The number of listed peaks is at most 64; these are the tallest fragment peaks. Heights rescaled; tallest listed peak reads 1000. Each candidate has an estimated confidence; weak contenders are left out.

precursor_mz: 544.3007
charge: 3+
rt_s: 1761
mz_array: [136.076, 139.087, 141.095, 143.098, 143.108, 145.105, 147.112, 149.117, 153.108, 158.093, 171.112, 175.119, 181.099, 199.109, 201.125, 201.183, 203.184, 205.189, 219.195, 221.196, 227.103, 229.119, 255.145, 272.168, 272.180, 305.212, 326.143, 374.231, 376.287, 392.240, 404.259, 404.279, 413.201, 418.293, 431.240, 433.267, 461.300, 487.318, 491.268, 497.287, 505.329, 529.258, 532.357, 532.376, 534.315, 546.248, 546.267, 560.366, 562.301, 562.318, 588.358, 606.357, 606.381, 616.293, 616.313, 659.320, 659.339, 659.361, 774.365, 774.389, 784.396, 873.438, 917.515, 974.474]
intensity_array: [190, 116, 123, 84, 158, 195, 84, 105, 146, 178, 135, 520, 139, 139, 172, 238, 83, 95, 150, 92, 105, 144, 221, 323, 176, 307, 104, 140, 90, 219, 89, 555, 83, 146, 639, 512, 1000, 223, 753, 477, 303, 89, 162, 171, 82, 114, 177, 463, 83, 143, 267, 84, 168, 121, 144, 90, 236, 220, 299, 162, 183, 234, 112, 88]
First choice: [+304.2054]-VGVPTVDLDAQGR
Confidence: 99%
Formula: C63[13C]7H119N20[15N]O23; Precursor mass error: -11.6 ppm; Intensity explained: 37%; Backbone bonds with an ion: 10 of 12; Taxon: Felis catus; Order taken from the database: A10-G12
What each peak is:
- y1+, 175.119
- y4+, 431.240
- y5+, 546.267
- y6+, 659.339
- y7+, 774.365
- y8+, 873.438
- y9+, 974.474
- b1+, 404.279
- b2+, 461.300
- b3+, 560.366
- y1-NH3+, 158.093
- a1+, 376.287
- a3+, 532.376
- int(PTVD), 413.201
- tag ion, 305.212

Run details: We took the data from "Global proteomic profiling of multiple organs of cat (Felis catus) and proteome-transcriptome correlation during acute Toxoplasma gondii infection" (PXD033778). Sample species: Felis catus. Sample details: time: 7 days post-infection. The proteins were cleaved with trypsin. Mass spectrometer: TripleTOF 5600.